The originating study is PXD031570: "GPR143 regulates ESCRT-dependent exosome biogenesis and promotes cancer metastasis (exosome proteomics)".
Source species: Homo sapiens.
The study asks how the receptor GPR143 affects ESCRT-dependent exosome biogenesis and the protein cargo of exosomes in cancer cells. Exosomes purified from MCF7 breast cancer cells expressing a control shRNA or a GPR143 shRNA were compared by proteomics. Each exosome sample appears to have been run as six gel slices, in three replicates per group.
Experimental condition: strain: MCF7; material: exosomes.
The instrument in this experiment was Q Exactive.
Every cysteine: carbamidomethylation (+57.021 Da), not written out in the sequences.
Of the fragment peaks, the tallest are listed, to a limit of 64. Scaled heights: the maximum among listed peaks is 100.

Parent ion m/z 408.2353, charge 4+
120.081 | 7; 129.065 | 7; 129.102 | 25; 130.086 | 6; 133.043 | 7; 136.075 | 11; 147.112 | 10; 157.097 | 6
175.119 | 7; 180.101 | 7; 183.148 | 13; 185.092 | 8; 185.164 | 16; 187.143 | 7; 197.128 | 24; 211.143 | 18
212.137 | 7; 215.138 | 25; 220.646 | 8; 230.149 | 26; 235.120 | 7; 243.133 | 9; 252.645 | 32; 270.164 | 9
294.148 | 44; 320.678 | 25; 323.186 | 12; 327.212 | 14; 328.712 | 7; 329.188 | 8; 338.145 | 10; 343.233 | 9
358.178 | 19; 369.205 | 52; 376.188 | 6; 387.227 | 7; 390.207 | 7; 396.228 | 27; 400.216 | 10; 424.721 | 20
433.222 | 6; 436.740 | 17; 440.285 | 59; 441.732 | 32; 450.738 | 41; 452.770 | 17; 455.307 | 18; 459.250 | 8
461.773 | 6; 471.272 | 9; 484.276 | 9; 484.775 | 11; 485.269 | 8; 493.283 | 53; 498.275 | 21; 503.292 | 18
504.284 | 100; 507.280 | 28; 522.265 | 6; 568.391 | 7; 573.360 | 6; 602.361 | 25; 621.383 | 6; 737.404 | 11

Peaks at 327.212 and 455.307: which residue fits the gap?
The step is 128.095; lysine (K) has residue mass 128.095 and matches it.

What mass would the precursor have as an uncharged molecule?
1628.912 Da. Working: subtract the proton mass 1.00728 from the m/z, then multiply by 4.

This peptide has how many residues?
14 residues.

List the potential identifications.
- RGLKPSCTIIPLM(+15.99)K [near certain, 99%]

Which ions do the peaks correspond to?
y1-H2O at 129.102, y1-NH3 at 130.086, imm. C(cam) at 133.043, y1 at 147.112, y4-CH4SO^2 at 220.646, y2-CH4SO at 230.149, y4^2 at 252.645, y2 at 294.148, b3 at 327.212, y3-CH4SO at 343.233, internal PLM(+15.99) at 358.178, y13^4 at 369.205, y3-NH3 at 390.207, b7^2 at 400.216, y4-CH4SO at 440.285, b8-H2O^2 at 441.732, b8^2 at 450.738, b4 at 455.307, b9-H2O^2 at 498.275, y4 at 504.284, b9^2 at 507.280, b6-H2O at 621.383, y13^2 at 737.404